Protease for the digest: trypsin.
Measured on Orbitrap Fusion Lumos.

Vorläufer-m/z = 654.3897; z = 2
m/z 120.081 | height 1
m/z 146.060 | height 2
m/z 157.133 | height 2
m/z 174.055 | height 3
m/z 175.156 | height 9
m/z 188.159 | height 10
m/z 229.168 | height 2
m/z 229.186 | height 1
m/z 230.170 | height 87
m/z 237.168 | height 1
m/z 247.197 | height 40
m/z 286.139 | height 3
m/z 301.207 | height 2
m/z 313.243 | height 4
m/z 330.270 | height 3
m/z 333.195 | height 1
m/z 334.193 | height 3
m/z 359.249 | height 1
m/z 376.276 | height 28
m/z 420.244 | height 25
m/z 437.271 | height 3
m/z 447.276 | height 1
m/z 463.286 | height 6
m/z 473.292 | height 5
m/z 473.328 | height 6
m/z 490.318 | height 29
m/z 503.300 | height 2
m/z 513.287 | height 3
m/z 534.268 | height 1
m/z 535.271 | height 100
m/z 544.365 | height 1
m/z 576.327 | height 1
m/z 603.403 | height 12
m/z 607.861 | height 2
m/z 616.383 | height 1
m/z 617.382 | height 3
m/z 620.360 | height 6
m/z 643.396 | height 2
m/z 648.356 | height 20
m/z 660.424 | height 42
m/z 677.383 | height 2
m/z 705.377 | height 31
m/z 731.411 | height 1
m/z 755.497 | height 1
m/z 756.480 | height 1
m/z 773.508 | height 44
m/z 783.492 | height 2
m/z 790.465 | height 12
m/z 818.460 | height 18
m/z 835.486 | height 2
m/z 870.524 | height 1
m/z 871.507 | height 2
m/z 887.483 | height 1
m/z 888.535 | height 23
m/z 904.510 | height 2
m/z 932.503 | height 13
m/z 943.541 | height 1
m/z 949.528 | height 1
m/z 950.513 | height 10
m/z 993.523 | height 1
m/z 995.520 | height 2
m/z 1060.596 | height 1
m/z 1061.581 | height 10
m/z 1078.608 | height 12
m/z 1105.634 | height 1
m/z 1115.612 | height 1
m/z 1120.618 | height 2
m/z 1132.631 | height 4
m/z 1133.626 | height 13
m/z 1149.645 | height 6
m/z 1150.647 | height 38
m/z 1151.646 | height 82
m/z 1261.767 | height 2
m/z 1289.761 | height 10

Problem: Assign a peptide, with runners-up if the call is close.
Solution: (tmt)-W(kyn)DLGLNK(tmt)
Conf.: 0.90

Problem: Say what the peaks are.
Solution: y1 at 376.276 | y2 at 490.318 | y3 at 603.403 | y4 at 660.424 | y5 at 773.508 | y6 at 888.535 | b1 at 420.244 | b2 at 535.271 | b3 at 648.356 | b4 at 705.377 | b5 at 818.460 | b6 at 932.503 | y1-NH3 at 359.249 | y2-NH3 at 473.292 | y4-NH3 at 643.396 | y5-NH3 at 756.480 | y6-H2O at 870.524 | y6-NH3 at 871.507 | a3 at 620.360 | a4 at 677.383 | a5 at 790.465 | a6 at 904.510 | internal DLG at 286.139 | intact tag at 230.170

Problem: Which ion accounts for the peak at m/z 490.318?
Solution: The identity of the m/z 490.318 peak is y2: the last 2 residues (NK), charge 1+.